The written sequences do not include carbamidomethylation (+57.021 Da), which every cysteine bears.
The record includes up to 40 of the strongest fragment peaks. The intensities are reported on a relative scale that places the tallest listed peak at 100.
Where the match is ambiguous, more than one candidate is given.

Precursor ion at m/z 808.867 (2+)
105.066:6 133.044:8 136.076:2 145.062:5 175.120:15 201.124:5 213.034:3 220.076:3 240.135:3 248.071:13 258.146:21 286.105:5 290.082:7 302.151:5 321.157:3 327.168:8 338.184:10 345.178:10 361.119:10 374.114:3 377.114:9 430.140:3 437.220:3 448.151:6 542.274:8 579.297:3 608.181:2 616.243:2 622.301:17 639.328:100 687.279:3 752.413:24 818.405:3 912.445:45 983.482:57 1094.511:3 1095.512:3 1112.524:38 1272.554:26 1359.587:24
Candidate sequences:
1. SGLSCEACLPGFYR - very high
Explained intensity: 94%
Bonds covered: 11 of 13
Source protein: Laminin subunit alpha-2 (LAMA2, P24043)
Position in protein: 1387-1400
Neutral mass: 1615.719 Da
Order taken from the database: S1-G2, G11-F12
Interpreted peaks:
  639.328 y5
  983.482 y8
  912.445 y7
  1112.524 y9
  1272.554 y10
  1359.587 y11
  752.413 y6
  258.146 b3
  622.301 y5-NH3
  175.120 y1
  248.071 internal-SC
  338.184 y2
  345.178 b4
  361.119 internal-CEA
  377.114 internal-SCE
  542.274 y4
  133.044 C(cam) immonium
  327.168 b4-H2O
  290.082 internal-CE
  448.151 internal-SCEA
  201.124 internal-LS
  302.151 internal-PGF
  145.062 b2
  1095.512 y9-H2O isotope
  1094.511 y9-H2O
  321.157 y2-NH3
  240.135 b3-H2O
  220.076 internal-SC-CO
  687.279 b7-H2O
  136.076 Y immonium
  616.243 b6-H2O

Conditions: Organism: Homo sapiens. Recorded for this sample: clinical group: histologically normal; time: adult; material: heart; extract: basic reversed-phase peptide fractionation; method: basic reversed-phase fractionation, LTQ Orbitrap Velos; fraction: 26. Peptides were fragmented with HCD.